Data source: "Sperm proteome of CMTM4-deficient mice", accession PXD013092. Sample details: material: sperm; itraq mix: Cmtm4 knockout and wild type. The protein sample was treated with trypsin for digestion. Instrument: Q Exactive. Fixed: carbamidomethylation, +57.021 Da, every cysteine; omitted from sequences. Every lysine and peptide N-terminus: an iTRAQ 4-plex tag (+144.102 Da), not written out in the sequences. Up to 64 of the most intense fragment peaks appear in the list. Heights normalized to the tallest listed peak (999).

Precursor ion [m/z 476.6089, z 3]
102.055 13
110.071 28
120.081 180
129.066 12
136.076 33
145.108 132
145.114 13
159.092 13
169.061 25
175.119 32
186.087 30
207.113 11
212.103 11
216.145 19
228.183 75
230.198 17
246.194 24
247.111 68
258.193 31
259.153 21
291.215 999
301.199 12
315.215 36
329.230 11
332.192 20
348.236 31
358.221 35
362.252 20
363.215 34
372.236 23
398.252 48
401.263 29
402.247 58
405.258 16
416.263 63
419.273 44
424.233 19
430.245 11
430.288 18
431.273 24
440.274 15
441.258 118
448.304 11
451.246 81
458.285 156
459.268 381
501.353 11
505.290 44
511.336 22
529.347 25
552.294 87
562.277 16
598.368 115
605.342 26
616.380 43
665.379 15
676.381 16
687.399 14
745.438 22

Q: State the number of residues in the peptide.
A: Peptide length = 10 residues.

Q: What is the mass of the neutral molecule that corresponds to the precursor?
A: 1426.805 Da [(m/z − 1.00728) × 3].

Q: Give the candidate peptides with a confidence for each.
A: GLTISFLTCK
ID confidence: very strong, 99%

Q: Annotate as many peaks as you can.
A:
y1: 291.22
imm. F: 120.08
cleaved tag: 145.11
b5-H2O: 598.37
y3: 552.29
y2: 451.25
b3: 416.26
b3-H2O: 398.25
b5: 616.38
b2: 315.22
y9-NH3²⁺: 605.34
b4: 529.35
b6-H2O: 745.44
b4-H2O: 511.34
y4: 665.38
a4: 501.35

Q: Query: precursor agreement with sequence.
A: The calculated m/z is 476.6105, so the error is -3.4 ppm.

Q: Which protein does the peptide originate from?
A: Disintegrin and metalloproteinase domain-containing protein 28 (Adam28, Q9JLN6), residues 580 to 589.